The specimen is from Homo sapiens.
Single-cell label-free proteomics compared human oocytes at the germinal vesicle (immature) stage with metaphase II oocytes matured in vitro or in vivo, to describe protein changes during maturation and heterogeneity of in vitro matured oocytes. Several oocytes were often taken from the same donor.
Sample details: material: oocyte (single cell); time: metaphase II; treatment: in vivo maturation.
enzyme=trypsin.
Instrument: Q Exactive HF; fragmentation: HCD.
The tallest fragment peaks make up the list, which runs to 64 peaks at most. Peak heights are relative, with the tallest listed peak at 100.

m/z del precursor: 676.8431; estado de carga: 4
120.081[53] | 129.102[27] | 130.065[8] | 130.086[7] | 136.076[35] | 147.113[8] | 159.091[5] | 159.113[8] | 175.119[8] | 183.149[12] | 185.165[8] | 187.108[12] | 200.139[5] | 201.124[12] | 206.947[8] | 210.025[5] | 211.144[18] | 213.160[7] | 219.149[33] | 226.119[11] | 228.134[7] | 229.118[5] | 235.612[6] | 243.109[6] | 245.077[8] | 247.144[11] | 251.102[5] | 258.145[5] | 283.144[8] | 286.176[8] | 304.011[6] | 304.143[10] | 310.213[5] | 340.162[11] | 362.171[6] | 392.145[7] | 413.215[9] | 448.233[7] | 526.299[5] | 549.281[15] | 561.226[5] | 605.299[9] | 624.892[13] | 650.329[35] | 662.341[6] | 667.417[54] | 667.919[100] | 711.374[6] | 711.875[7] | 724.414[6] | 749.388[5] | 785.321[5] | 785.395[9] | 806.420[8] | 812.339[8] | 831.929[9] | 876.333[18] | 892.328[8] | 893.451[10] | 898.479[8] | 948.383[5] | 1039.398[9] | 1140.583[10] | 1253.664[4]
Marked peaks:
y1	175.119
y3	448.233
y4	549.281
y5	650.329
y7	806.420
y8	893.451
b2	211.144
b11(2+)	605.299
b13(2+)	711.374
b16-H2O(2+)	831.929
a2	183.149
int. VSA	258.145
int. PTY	362.171
immonium Y	136.076
b13(2+) 13C	711.875
Proposed peptide: LPTPTYGDLNHLVSATMSGVTTC[+57.0215]LR (prob. 0.90)
Theoretical neutral mass: 2703.3360 Da; Explained intensity: 24%; Bond coverage: 9 of 24; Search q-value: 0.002; Stretches of unproven order: L1-P2, T3-H11, L12-V13, S14-M17, G19-V20, C23-L24